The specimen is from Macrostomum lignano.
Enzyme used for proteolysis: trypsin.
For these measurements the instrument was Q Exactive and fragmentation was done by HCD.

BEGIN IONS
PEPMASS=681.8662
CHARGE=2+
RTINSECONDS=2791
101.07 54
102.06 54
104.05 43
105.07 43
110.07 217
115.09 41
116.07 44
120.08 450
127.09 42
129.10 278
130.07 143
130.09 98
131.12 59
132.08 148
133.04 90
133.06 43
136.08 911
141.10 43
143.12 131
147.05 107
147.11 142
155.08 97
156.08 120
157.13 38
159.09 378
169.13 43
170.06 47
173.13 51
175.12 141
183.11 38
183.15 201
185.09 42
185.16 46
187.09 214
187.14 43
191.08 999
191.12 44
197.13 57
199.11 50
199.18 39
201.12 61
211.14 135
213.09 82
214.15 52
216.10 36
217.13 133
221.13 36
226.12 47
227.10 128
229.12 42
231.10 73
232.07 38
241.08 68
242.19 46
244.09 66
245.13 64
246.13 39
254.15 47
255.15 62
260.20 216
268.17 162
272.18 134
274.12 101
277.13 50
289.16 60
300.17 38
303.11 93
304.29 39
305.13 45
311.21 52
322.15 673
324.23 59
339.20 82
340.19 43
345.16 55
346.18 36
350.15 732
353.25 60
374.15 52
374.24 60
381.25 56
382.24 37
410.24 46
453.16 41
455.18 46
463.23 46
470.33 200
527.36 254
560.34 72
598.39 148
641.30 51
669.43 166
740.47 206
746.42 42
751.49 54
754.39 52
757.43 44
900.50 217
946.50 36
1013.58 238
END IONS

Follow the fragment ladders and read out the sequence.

The precursor is at m/z 681.8662, its charge is 2+, and its neutral mass is 1361.718 Da.

y series | from C-terminus | start H2O + H+ (19.018):
y1 147.11: +128.09 = K
y2 260.20: +113.09 = L/I
y4 470.33: +210.13 = perhaps L/I + P (order unknown)
y5 527.36: +57.03 = G
y6 598.39: +71.03 = A
y7 669.43: +71.04 = A
y8 740.47: +71.04 = A
y9 900.50: +160.03 = C(+57.02)
y10 1013.58: +113.08 = L/I
Delta (MH+ - last y): 349.15 = perhaps W + Y (order unknown)

With a proton (1.007) as the starting point, the b ladder from the N-terminus reads:
b2 350.15: +349.14 = perhaps W + Y (order unknown)
b3 463.23: +113.08 = L/I

That gives {349.14}LC(cam)AAAG{210.13}LK; these steps do not settle the rest. I and L are not distinguished.

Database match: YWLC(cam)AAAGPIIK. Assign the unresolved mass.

YW weighs 349.143, for the gap of 349.14.
PI weighs 210.137, for the gap of 210.13.
Peptide mass: 1361.717 Da (calculated).

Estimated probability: 99%
Peaks accounted for:
129.10	y1-H2O
130.09	y1-NH3
133.04	immonium C(cam)
136.08	immonium Y
147.11	y1
159.09	immonium W
226.12	int AGP
242.19	y2-H2O
260.20	y2
268.17	int GPI
303.11	int C(cam)AA
322.15	a2
324.23	int PII
339.20	int AGPI
345.16	int LC(cam)A
350.15	b2
374.15	int C(cam)AAA
381.25	int GPII
463.23	b3
470.33	y4
527.36	y5
598.39	y6
669.43	y7
740.47	y8
900.50	y9
1013.58	y10